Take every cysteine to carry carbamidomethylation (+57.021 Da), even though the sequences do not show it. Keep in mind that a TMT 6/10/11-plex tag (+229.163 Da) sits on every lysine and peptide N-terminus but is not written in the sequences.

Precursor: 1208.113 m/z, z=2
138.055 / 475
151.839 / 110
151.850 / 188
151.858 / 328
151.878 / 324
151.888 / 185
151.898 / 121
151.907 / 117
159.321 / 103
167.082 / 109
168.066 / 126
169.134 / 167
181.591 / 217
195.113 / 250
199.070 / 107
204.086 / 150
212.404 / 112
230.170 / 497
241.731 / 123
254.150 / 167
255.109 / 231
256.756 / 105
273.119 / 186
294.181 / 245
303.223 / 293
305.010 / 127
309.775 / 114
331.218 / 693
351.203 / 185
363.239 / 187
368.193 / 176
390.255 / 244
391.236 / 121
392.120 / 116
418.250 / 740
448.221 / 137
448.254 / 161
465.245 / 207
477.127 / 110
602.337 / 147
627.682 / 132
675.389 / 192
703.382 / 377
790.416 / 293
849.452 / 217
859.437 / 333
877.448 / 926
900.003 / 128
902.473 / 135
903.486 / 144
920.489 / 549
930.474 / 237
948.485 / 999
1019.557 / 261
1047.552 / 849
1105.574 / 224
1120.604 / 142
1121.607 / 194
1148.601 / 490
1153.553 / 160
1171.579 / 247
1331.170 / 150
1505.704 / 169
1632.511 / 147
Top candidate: TSPSTSSAVTPPPVGNQSGQSIS [90%]
Intensity explained: 66%; Bonds covered: 9 of 22; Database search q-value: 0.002; From protein: Isoform XA of Plasma membrane calcium-transporting ATPase 4 (Atp2b4, Q64542-2); Observed mass: 2414.211 Da
Peak assignments:
ion	m/z
b8	948.49
b7	877.45
b9	1047.55
b2	418.25
b1	331.22
a8	920.49
intact tag	230.17
b10	1148.60
b5	703.38
b7-H2O	859.44
a1	303.22
b6	790.42
a9	1019.56
int PP	195.11
int PPV	294.18
a2	390.26
b8-H2O	930.47
int QSG-H2O	255.11
a7	849.45
int PPVGN	465.25
a10 M+1	1121.61
a5	675.39
int QSG	273.12
int PPVG	351.20
int PVGN	368.19
int PVG	254.15
int PPPVG	448.25
y12-NH3	1153.55
b4	602.34
a10	1120.60
int PPPV	391.24

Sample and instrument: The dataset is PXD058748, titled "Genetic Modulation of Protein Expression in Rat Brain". Sampled organism(s): Rattus norvegicus. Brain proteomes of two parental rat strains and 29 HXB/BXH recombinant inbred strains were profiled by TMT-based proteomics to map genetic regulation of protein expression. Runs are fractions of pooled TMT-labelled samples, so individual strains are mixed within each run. Proteolysis was carried out with trypsin. MS instrument: Orbitrap Fusion | fragmentation: HCD.